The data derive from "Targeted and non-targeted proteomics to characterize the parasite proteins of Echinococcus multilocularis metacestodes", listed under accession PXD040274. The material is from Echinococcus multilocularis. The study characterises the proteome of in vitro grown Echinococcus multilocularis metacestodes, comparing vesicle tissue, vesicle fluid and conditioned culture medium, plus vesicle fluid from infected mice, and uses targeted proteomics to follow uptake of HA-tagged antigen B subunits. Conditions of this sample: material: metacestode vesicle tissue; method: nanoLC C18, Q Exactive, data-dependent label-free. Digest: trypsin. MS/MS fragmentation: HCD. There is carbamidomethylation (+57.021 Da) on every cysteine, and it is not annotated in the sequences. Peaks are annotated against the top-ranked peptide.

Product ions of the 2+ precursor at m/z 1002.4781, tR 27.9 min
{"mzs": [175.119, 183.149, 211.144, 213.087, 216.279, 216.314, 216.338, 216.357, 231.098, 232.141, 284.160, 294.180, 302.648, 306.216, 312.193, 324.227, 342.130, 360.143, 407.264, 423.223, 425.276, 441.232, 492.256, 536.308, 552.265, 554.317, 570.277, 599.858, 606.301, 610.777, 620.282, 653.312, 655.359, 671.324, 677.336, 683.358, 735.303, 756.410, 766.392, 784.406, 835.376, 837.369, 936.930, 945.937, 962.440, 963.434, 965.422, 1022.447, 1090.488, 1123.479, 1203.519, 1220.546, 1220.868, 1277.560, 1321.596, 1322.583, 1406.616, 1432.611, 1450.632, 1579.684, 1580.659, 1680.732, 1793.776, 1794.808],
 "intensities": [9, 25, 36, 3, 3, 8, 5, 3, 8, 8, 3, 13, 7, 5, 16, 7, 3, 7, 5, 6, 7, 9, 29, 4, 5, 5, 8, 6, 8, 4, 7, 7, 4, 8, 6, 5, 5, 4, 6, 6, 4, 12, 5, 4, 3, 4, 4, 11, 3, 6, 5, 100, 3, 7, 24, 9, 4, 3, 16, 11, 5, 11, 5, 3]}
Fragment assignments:
175.119 y1 +R
232.141 y2 +G
492.256 y4 +PY
606.301 y5 +N
677.336 y6 +A
837.369 y7 +C
965.422 y8 +Q
1022.447 y9 +G
1123.479 y10 +T
1220.546 y11 +P
610.777 y11^2+
1321.596 y12 +T
1450.632 y13 +E
1579.684 y14 +E
1680.732 y15 +T
945.937 y17^2+ +PL
211.144 b2 +LP
324.227 b3 +L
425.276 b4 +T
554.317 b5 +E
683.358 b6 +E
784.406 b7 +T
1203.519 y11-NH3
1432.611 y13-H2O
936.930 y17-H2O^2+
306.216 b3-H2O
407.264 b4-H2O
536.308 b5-H2O
766.392 b7-H2O
183.149 a2
756.410 a7
213.087 int. TE-H2O
231.098 int. TE
294.180 int. PLT-H2O
312.193 int. PLT
342.130 int. TEE-H2O
360.143 int. TEE
441.232 int. PLTE
570.277 int. PLTEE
671.324 int. PLTEET
Possible identities:
1) LPLTEETPTGQCANPYGR	high
Formula: C85H134N24O30S
Monoisotopic mass: 2002.9418 Da
Error: -0.1 ppm
Source protein: UDP-glucose 4-epimerase (EmuJ_000984800, A0A068YIL7)
Protein positions: 141-158
Organism: Echinococcus multilocularis